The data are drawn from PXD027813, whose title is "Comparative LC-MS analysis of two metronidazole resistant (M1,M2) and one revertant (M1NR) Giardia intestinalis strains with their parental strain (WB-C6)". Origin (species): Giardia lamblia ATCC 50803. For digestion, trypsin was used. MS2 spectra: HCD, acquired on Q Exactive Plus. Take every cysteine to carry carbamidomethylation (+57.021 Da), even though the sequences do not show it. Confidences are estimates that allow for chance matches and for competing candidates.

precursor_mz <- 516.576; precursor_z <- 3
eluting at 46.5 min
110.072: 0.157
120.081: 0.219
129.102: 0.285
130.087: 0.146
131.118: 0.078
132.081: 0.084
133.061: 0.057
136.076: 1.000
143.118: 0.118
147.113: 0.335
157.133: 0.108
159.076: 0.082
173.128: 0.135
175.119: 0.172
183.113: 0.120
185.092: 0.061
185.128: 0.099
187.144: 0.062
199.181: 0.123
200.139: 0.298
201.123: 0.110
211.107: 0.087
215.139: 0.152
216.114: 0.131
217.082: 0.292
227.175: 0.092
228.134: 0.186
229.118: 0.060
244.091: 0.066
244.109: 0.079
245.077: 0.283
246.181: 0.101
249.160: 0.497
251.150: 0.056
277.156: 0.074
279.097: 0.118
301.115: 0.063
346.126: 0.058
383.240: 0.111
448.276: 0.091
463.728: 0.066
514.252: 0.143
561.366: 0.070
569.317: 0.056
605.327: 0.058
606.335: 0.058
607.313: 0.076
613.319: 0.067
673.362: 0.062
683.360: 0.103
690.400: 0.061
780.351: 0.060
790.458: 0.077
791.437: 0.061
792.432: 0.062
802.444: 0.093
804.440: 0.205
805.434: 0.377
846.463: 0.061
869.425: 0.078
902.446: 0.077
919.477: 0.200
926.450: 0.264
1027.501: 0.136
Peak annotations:
147.11: y1 +K
246.18: y2 +V
383.24: y3 +H
569.32: y4 +W
683.36: y5 +N
869.43: y7 +GE
926.45: y8 +G
463.73: y8²⁺
1027.50: y9 +T
514.25: y9²⁺
277.16: b2 +LY
129.10: y1-H2O
130.09: y1-NH3
249.16: a2
244.09: int GGE
301.12: int GEN
346.13: int DET
110.07: imm(H)
136.08: imm(Y)
Possible sequences:
* LYDETGGENWHVK (99%)
Mods: none | Theoretical neutral mass: 1546.7052 Da | Share of listed intensity explained: 41% | Bonds covered: 9 of 12 | Taxon: Giardia intestinalis | Residues the ladder does not order: L1-Y2, D3-E4, G7-E8
Probably mixed in: LNDELSTLK (2+), giving b2 228.13, y4 448.28, y6 690.40, y7 805.43, y8 919.48